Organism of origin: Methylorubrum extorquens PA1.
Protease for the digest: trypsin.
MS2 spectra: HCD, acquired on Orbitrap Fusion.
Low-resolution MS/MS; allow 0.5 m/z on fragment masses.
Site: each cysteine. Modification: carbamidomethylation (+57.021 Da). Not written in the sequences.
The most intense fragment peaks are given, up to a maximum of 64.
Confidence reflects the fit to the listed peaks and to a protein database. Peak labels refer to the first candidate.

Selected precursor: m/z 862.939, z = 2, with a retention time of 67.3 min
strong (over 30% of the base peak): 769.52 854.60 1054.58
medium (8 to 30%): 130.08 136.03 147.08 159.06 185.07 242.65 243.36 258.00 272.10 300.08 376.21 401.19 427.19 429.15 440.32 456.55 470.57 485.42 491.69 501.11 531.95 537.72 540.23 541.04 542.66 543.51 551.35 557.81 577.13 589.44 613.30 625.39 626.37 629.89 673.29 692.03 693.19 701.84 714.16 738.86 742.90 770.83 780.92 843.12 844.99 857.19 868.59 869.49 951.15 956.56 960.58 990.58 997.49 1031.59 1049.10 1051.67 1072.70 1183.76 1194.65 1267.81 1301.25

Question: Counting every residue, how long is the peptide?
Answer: 16 residues long.

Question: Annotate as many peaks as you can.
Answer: 769.52 -> y7+ | 1054.58 -> y10+ | 429.15 -> b4+ | 868.59 -> y8+ | 272.10 -> y2+ or a3+ | 300.08 -> b3+ | 1183.76 -> y11+ | 543.51 -> y5+ | 456.55 -> y4+ | 401.19 -> a4+ | 869.49 -> y8+ M+1 | 997.49 -> y9+ | 956.56 -> b9+ | 159.06 -> a2+

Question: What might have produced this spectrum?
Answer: GEIELEGEVPESALPR
Est. probability: 99%

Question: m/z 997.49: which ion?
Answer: m/z 997.49 corresponds to y9+, i.e. the last 9 residues (EVPESALPR), charge 1+.

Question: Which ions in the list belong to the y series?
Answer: y4, y5, y7, y8, y9, y10 and y11.

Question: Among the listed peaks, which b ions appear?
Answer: b3, b4 and b9.